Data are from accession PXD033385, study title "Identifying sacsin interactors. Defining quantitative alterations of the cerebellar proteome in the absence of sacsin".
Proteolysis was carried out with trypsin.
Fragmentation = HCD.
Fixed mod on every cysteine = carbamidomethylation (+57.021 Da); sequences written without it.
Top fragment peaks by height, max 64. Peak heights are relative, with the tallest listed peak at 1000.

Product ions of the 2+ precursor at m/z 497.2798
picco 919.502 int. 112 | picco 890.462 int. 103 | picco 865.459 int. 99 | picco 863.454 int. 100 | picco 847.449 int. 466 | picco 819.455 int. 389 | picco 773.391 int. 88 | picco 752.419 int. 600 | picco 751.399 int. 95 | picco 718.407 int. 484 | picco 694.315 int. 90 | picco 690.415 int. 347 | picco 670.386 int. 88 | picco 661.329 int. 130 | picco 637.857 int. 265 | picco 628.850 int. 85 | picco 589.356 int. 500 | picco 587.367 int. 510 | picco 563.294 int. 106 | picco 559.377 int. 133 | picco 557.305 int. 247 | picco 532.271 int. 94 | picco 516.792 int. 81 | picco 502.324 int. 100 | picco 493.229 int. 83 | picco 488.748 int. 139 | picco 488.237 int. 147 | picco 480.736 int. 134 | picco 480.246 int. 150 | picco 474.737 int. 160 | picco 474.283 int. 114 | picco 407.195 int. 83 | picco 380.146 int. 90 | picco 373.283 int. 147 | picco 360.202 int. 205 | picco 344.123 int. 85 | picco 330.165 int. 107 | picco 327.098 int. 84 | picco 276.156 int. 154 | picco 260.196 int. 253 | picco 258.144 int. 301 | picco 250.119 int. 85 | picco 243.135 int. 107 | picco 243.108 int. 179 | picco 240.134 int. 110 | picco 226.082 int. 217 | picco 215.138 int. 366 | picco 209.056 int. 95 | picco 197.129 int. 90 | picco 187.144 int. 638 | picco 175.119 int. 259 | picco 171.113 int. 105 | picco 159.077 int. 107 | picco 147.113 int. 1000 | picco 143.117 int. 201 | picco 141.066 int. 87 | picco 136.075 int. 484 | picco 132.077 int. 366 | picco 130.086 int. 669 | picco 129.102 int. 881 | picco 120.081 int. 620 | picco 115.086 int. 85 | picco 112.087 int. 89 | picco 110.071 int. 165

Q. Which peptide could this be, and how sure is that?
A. RIFGLMEK [high]

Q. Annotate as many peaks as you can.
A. 147.113: y1; 276.156: y2; 407.195: y3; 474.283: b4; 587.367: b5; 718.407: b6; 847.449: b7; 129.102: y1-18; 130.086: y1-17; 258.144: y2-18; 690.415: a6; 819.455: a7; 112.087: imm(R-17); 120.081: imm(F)

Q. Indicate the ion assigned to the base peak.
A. Identity of m/z 147.113: y1 - the last residue (K), charge 1+.

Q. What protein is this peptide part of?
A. Regulator of G-protein signaling 3 (RGS3, P49796, Homo sapiens), residues 1166 to 1173 (other genes whose proteins hold it: 1).

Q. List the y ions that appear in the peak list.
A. y1, y2 and y3.